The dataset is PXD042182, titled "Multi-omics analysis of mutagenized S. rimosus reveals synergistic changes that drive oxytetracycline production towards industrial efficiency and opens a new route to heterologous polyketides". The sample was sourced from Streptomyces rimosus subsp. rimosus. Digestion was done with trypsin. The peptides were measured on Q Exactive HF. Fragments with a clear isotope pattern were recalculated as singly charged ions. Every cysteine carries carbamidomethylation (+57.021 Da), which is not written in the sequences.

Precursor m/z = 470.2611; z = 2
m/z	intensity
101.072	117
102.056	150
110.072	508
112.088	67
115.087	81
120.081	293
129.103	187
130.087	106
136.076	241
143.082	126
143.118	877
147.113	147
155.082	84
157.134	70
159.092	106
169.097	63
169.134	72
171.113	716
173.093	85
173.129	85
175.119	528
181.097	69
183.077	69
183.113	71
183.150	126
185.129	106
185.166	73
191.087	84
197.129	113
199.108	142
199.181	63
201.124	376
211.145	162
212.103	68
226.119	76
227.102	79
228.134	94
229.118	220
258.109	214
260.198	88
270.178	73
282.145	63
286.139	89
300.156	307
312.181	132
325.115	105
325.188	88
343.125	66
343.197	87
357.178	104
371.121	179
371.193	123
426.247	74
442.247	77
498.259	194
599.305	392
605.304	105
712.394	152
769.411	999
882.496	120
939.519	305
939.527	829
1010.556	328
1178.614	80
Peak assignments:
y1 +R 175.119
y2 +H 312.181
y3 +W 498.259
y4 +T 599.305
y4^2+ 300.156
y5 +L 712.394
y6 +G 769.411
y7 +I 882.496
b2 +GI 171.113
b3 +G 228.134
a2 143.118
precursor 939.519
Imm-H 110.072
Imm-R-NH3 112.088
Imm-W 159.092
Sequence: GIGLTWHR 0.99
Formula: C43H66N14O10; Error: -1.0 ppm; Matched intensity: 46%; Backbone bonds with an ion: 7 of 7; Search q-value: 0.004; Species: Streptomyces rimosus; Precursor neutral mass: 938.508 Da; Residues the ladder does not order: none